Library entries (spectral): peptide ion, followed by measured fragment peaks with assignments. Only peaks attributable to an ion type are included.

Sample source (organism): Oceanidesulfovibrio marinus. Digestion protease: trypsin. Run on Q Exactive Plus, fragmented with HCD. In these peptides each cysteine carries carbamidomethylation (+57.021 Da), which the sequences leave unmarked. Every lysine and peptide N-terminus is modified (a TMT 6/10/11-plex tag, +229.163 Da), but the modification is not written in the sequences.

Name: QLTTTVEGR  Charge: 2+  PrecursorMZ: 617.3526
m/z 112.087 (I=7) = R-NH3 immonium, m/z 158.092 (I=20) = y1-NH3+, m/z 175.118 (I=67) = y1+,
m/z 215.113 (I=14) = y2-NH3+, m/z 230.169 (I=95) = whole tag, m/z 232.140 (I=100) = y2+,
m/z 330.232 (I=14) = a1+, m/z 358.227 (I=42) = b1+, m/z 471.311 (I=16) = b2+,
m/z 572.360 (I=9) = b3+, m/z 608.349 (I=20) = precursor-H2O++, m/z 608.843 (I=15) = precursor-NH3++,
m/z 673.405 (I=7) = b4+, m/z 756.448 (I=7) = b5-H2O+, m/z 763.392 (I=13) = y7+,
m/z 774.453 (I=19) = b5+, m/z 873.524 (I=10) = b6+, m/z 876.476 (I=23) = y8+,
m/z 1002.563 (I=29) = b7+
Conf.: 0.99

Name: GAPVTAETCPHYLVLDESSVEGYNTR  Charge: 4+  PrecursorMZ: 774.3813
m/z 102.055 (I=21) = E immonium, m/z 136.076 (I=9) = Y immonium, m/z 175.119 (I=13) = y1+,
m/z 201.123 (I=8) = internal VT, m/z 217.082 (I=7) = internal ES, m/z 229.118 (I=17) = internal LD,
m/z 245.077 (I=24) = internal DE, m/z 276.166 (I=7) = y2+, m/z 358.228 (I=12) = b2+,
m/z 390.209 (I=11) = y3+, m/z 553.272 (I=15) = y4+, m/z 554.349 (I=15) = b4+,
m/z 610.293 (I=89) = y5+, m/z 655.397 (I=11) = b5+, m/z 675.837 (I=20) = b11++,
m/z 721.326 (I=8) = y6-H2O+, m/z 726.435 (I=7) = b6+, m/z 739.337 (I=100) = y6+,
m/z 757.368 (I=31) = b12++, m/z 813.911 (I=55) = b13++, m/z 838.401 (I=26) = y7+,
m/z 863.445 (I=71) = b14++, m/z 919.987 (I=24) = b15++, m/z 925.437 (I=19) = y8+,
m/z 977.501 (I=44) = b16++, m/z 1012.469 (I=12) = y9+, m/z 1042.021 (I=14) = b17++,
m/z 1076.534 (I=6) = b18-H2O++, m/z 1116.554 (I=7) = b9+, m/z 1120.051 (I=15) = b19-H2O++
Conf.: 0.99

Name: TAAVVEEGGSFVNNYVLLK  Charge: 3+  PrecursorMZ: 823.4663
m/z 102.055 (I=8) = E immonium, m/z 120.081 (I=55) = F immonium, m/z 136.075 (I=14) = Y immonium,
m/z 229.093 (I=12) = internal NN, m/z 230.170 (I=27) = whole tag, m/z 376.275 (I=100) = y1+,
m/z 392.156 (I=11) = internal NNY, m/z 473.292 (I=12) = b3+, m/z 489.359 (I=60) = y2+,
m/z 572.360 (I=39) = b4+, m/z 602.443 (I=75) = y3+, m/z 671.428 (I=39) = b5+,
m/z 701.511 (I=54) = y4+, m/z 800.471 (I=28) = b6+, m/z 864.574 (I=15) = y5+,
m/z 929.514 (I=17) = b7+, m/z 978.617 (I=10) = y6+, m/z 986.535 (I=8) = b8+,
m/z 1043.556 (I=9) = b9+, m/z 1092.660 (I=18) = y7+, m/z 1112.577 (I=18) = b10-H2O+,
m/z 1130.584 (I=12) = b10+, m/z 1259.643 (I=8) = b11-H2O+
Conf.: 0.99

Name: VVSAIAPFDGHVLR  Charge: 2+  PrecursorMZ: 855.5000
m/z 110.071 (I=18) = H immonium, m/z 175.119 (I=30) = y1+, m/z 230.170 (I=68) = whole tag,
m/z 301.243 (I=31) = a1+, m/z 329.238 (I=68) = b1+, m/z 428.306 (I=40) = b2+,
m/z 515.338 (I=20) = b3+, m/z 581.351 (I=100) = y5+, m/z 586.375 (I=32) = b4+,
m/z 662.366 (I=13) = b11++, m/z 699.459 (I=35) = b5+, m/z 711.898 (I=8) = b12++,
m/z 770.497 (I=41) = b6+, m/z 846.496 (I=8) = precursor-H2O++, m/z 846.990 (I=15) = precursor-NH3++,
m/z 940.503 (I=23) = y8+, m/z 1011.536 (I=19) = y9+, m/z 1124.621 (I=12) = y10+,
m/z 1129.645 (I=18) = b9+, m/z 1282.688 (I=16) = y12+, m/z 1381.757 (I=21) = y13+
Conf.: 0.99

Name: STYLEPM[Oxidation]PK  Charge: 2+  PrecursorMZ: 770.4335
m/z 136.076 (I=3) = Y immonium, m/z 230.170 (I=20) = whole tag, m/z 317.201 (I=5) = b1+,
m/z 359.212 (I=5) = y4++, m/z 376.275 (I=10) = y1+, m/z 418.249 (I=3) = b2+,
m/z 473.328 (I=16) = y2+, m/z 553.318 (I=2) = a3+, m/z 581.313 (I=6) = b3+,
m/z 653.417 (I=14) = y4-CH4SO+, m/z 694.397 (I=6) = b4+, m/z 717.416 (I=9) = y4+,
m/z 738.429 (I=100) = precursor-CH4SO++, m/z 782.458 (I=2) = y5-CH4SO+, m/z 795.443 (I=2) = a5+,
m/z 823.440 (I=18) = b5+
Conf.: 0.90